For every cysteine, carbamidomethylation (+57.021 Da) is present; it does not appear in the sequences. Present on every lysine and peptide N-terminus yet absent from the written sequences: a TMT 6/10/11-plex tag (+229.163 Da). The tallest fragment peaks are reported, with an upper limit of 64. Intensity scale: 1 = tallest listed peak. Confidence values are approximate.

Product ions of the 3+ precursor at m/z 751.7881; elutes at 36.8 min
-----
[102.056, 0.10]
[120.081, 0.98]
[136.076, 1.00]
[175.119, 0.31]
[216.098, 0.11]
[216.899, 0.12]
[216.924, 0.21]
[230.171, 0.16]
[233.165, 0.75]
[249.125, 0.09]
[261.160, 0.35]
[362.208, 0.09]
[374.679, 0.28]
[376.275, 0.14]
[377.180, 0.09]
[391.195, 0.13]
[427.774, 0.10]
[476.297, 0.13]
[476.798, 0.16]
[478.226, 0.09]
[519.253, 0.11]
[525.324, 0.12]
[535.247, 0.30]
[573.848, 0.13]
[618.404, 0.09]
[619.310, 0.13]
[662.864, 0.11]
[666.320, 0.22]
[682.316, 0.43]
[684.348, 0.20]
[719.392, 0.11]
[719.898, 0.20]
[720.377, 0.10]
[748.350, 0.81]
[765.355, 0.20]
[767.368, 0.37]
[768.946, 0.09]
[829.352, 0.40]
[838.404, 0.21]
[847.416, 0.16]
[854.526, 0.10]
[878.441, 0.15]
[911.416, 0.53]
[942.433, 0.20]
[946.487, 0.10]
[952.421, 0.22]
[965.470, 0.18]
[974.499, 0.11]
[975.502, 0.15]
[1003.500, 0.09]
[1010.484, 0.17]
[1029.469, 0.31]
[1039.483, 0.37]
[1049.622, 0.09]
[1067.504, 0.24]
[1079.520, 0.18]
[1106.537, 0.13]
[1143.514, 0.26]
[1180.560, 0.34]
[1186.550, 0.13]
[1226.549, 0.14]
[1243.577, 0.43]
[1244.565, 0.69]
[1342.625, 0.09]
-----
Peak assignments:
y1: 376.275
y3: 618.404
b7^2: 662.864
b9^2: 768.946
immonium E: 102.056
cleaved tag: 230.171
Hits:
1. LKEHDQDVLVLEK (probable, 90%)
Modified residues: only the fixed ones
Matched intensity: 4%
Organism: Rattus norvegicus
Looks chimeric with: M(+15.99)AGNEYVGFSNATFQSER, 3+, precursor 751.69. Ions: y1 175.119, y3 391.195, y4 519.253, b4 619.310, y5 666.320, b5 748.350, y6 767.368, y7 838.404, b6 911.416, b7 1010.484, y9 1039.483, b8 1067.504, y10 1186.550, y11 1243.577

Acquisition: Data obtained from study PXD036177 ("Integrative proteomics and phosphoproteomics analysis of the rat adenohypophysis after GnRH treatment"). The sample was taken from Rattus norvegicus. Adenohypophysis lysed in 8 M urea, reduced, alkylated, trypsin digested, TMT labelled, high-pH reverse-phase fractionated, IMAC phosphopeptide enrichment; EASY-nLC 1200 nanoLC coupled to Q Exactive HF-X, DDA, MaxQuant. Conditions of this sample: material: adenohypophysis; multiplexed conditions: negative control and GnRH (gonadorelin) treated. Digestion enzyme: trypsin. Fragmentation was carried out by HCD.